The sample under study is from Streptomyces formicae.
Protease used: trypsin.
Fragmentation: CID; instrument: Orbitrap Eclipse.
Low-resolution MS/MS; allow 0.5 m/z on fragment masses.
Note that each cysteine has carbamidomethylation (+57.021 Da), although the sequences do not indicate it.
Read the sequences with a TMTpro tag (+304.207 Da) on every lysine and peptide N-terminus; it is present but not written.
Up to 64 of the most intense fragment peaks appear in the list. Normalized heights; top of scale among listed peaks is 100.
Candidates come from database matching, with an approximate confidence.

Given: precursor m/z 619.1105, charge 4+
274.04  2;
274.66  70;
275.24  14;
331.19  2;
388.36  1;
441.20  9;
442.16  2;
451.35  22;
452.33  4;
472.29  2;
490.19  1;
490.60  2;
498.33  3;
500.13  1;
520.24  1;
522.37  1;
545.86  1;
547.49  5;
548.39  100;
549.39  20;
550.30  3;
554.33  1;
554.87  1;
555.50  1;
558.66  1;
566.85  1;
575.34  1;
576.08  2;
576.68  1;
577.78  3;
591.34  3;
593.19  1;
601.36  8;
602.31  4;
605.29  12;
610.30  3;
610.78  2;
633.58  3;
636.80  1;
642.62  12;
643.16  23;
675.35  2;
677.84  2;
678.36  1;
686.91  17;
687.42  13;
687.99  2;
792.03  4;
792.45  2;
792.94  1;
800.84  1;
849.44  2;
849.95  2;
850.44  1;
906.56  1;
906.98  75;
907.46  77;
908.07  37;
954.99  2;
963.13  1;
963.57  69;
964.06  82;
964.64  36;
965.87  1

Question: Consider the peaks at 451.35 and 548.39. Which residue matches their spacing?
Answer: The separation is 97.04, consistent with proline (P) at residue mass 97.05.

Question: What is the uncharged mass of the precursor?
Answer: From (m/z − 1.00728) × 4 we get 2472.413 Da.

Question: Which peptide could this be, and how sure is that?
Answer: LPELLTHTYPLDDLPK
Probability correct: 0.98
Other contenders: none

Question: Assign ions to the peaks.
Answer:
ion	m/z
y1	451.35
y2	548.39
y2^2	274.66
b8^2	605.29
b9^2	686.91
b11^2	792.03
b12^2	849.44
b13^2	907.46
b14^2	963.57
y1 iso1	452.33
y2 iso1	549.39